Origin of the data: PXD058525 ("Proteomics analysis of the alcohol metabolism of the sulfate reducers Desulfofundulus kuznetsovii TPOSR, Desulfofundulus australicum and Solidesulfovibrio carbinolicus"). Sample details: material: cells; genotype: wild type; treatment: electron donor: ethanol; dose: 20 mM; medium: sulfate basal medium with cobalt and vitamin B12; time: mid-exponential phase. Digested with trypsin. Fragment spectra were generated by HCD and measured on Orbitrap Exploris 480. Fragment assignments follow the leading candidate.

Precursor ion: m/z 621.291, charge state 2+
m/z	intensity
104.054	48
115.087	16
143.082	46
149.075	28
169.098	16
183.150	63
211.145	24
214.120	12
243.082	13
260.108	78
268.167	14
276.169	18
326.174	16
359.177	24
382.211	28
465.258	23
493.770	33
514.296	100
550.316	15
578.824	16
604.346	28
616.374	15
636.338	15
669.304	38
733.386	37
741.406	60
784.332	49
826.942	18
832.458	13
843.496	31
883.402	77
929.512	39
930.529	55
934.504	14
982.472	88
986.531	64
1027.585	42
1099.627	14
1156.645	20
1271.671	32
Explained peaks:
immonium M 104.054
b2-17 243.082
b2 260.108
b3 359.177
y5 669.304
y6 784.332
y7 883.402
y8 982.472
Top hit: MQVVDAMRYE, probability 0.90
Modified residues: none; Calculated mass: 1240.5580 Da; Matched intensity: 30%; Bonds covered: 4 of 9; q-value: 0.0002; Source protein: Peptide ABC transporter permease (C3Y92_01705, A0A4P6HG46); Location: 408-417; Stretches of unproven order: M1-Q2, A6-E10